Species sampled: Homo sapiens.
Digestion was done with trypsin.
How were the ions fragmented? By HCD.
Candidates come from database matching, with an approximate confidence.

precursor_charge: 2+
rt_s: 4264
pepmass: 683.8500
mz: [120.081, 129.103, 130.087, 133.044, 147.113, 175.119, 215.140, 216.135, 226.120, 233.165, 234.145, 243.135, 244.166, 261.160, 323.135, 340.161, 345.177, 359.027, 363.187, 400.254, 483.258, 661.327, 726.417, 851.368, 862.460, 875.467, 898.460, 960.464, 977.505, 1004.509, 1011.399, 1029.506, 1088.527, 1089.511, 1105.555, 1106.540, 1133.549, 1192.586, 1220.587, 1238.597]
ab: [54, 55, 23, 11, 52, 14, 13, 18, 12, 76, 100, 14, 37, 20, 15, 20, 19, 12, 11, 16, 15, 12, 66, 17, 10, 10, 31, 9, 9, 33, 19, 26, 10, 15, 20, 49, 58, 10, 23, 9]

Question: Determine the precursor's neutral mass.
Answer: The calculation (m/z − 1.00728) × 2 returns 1365.685 Da.

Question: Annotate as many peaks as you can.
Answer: 234.145: y2+, 233.165: a2+, 1133.549: b9+, 129.103: y1-H2O+, 120.081: immonium F, 147.113: y1+, 1106.540: y9+, 1004.509: b8+, 130.087: y1-NH3+, 1220.587: b10+, 261.160: b2+, 1105.555: a9+, 345.177: y3-H2O+, 216.135: y2-H2O+, 1089.511: y9-NH3+, 243.135: int. IE, 215.140: int. IT, 661.327: b5+, 363.187: y3+, 862.460: y7+, 1088.527: y9-H2O+, 875.467: b7+, 1192.586: a10+, 960.464: y8-NH3+, 977.505: y8+

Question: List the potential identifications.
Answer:
  FIEDRITEESK [99%]
Probable co-eluting peptide: NPQMGDPGSLQPK (2+, m/z 684.83): 244.166: y2+, 340.161: b3+, 726.417: y7+, 898.460: y9+, 1029.506: y10+